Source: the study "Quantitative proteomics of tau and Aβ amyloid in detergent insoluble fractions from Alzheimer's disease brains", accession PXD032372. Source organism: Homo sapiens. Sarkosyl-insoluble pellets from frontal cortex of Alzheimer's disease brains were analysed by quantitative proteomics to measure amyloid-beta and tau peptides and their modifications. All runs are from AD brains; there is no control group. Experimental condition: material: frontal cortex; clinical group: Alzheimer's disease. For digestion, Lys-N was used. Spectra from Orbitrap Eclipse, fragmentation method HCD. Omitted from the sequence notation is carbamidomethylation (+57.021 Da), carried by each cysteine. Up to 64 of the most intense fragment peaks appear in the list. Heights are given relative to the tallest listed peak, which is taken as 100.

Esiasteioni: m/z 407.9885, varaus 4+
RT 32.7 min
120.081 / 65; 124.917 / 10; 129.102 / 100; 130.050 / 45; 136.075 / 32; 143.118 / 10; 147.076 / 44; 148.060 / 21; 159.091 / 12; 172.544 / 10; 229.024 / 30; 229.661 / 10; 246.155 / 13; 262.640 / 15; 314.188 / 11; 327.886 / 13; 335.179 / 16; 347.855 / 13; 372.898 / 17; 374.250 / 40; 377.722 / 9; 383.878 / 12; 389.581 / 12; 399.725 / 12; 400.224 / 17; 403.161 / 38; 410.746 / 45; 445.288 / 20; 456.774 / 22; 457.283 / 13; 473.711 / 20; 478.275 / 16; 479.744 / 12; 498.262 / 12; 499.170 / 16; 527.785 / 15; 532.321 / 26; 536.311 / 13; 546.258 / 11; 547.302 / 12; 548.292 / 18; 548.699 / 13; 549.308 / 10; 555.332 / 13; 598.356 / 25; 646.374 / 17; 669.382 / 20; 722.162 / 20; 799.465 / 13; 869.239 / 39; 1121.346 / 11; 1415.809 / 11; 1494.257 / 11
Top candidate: KRWSQLLANSAARK 0.99
PTMs: none
Formula: C71H121N25O19
Precursor error: -1.3 ppm
Explained intensity: 26%
Bonds covered: 7 of 13
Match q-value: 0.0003
Source protein: Spectrin alpha chain, non-erythrocytic 1 (SPTAN1, Q13813)
Location: 2063-2076
Species: Homo sapiens
Order not fixed by the main ion series: K1-S4, Q5-L6, A12-K14
Marked peaks:
129.102 y(1)-H2O+
159.091 imm. W
335.179 b(5)-NH3++
374.250 y(3)+
445.288 y(4)+
456.774 b(7)++
532.321 y(5)+
536.311 y(10)++
549.308 b(9)++
646.374 y(6)+
799.465 b(6)+